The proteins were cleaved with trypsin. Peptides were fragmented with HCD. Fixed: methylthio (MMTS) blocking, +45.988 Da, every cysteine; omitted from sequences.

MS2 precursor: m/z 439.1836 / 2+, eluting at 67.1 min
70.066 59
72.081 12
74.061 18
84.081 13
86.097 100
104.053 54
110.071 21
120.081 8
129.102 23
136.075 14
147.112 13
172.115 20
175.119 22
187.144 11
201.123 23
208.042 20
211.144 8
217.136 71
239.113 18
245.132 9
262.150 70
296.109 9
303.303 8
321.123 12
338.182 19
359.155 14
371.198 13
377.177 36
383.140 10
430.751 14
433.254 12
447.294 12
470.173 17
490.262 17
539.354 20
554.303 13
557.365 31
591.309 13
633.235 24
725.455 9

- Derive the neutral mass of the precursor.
  Result 876.353 Da; calc: (m/z − 1.00728) × 2.

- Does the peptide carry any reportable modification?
  Negative.

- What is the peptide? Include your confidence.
  MLYSSCK, 99%

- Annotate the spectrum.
  147.112 -> y1, 296.109 -> y2, 383.140 -> y3, 470.173 -> y4, 633.235 -> y5, 245.132 -> b2, 129.102 -> y1-H2O, 217.136 -> a2, 84.081 -> immonium K-NH3, 86.097 -> immonium L/I, 104.053 -> immonium M, 136.075 -> immonium Y